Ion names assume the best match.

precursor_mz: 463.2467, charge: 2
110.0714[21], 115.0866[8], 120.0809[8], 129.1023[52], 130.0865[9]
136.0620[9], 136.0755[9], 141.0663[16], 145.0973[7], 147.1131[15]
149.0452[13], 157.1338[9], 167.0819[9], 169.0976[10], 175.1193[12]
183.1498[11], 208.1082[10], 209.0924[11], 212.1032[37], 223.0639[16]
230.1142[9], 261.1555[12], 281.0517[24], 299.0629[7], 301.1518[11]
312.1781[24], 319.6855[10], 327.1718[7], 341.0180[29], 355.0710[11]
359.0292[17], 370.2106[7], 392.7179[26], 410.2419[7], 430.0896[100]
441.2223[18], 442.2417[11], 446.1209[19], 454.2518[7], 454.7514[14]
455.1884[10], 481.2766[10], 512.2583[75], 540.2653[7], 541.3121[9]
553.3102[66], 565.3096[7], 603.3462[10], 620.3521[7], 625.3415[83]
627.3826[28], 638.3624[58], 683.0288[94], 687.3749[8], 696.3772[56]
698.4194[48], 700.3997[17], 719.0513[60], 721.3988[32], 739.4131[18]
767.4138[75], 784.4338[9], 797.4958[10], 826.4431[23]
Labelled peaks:
| m/z | ion |
|---|---|
| 175.1193 | y1 +R |
| 312.1781 | y2 +H |
| 441.2223 | y3 +E |
| 512.2583 | y4 +A |
| 625.3415 | y5 +L |
| 696.3772 | y6 +A |
| 767.4138 | y7 +A |
| 230.1142 | b3 +GTA |
| 301.1518 | b4 +A |
| 141.0663 | b2-H2O |
| 212.1032 | b3-H2O |
| 110.0714 | imm H |
Best candidate: GTAALAEHR, very high, 99%
Chemical formula: C38H64N14O13
Calculated monoisotopic mass: 924.4777 Da
Precursor error: +1.2 ppm
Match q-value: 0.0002
From protein: Sialidase-4 (NEU4, Q8WWR8)
Organism: Homo sapiens

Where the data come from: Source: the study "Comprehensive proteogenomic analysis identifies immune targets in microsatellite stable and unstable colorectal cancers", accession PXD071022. The sample was taken from Homo sapiens. Experimental condition: material: primary tumor tissue (colon); clinical group: colorectal adenocarcinoma; extract: HLA class I peptides (W6/32 immunoprecipitation). The peptides went into the measurement without being digested by a protease. What were the spectra measured on? Orbitrap Ascend.